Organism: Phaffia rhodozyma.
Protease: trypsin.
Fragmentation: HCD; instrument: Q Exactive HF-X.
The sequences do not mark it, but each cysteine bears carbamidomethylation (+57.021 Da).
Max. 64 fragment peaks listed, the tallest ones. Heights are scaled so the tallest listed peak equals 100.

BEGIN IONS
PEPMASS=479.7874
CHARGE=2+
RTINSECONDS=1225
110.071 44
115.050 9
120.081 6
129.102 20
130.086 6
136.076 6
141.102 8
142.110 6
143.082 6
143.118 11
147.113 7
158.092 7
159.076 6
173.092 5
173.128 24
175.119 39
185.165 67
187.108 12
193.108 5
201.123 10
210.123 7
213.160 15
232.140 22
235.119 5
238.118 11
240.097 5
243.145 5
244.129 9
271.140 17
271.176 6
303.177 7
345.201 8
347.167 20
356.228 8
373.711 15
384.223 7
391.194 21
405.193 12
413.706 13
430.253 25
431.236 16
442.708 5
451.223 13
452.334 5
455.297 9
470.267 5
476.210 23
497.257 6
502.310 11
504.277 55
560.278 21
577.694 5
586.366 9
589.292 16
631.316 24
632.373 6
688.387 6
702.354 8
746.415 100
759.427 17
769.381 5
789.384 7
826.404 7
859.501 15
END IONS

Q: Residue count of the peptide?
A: 7 residues long.

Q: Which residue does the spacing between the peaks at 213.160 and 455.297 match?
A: Difference 242.137, in line with lysine (K) with a diglycine remnant of ubiquitin (residue mass 242.138).

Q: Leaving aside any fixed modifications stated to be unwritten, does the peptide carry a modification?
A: Yes, the following: a diglycine remnant of ubiquitin on K3.

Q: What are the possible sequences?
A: VIK[GG]LSER
Match probability: 0.99

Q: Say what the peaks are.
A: y1-NH3 158.092, internal LS-CO 173.128, y1 175.119, a2 185.165, internal LS 201.123, b2 213.160, y4-NH3 2+ 244.129, internal IK[GG] 356.228, y5 2+ 373.711, y3 391.194, y6 2+ 430.253, b3 455.297, y4 504.277, y5 746.415, y6 859.501

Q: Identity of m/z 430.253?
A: mz=430.253; ion=y6 2+; description=the last 6 residues (IKLSER), charge 2+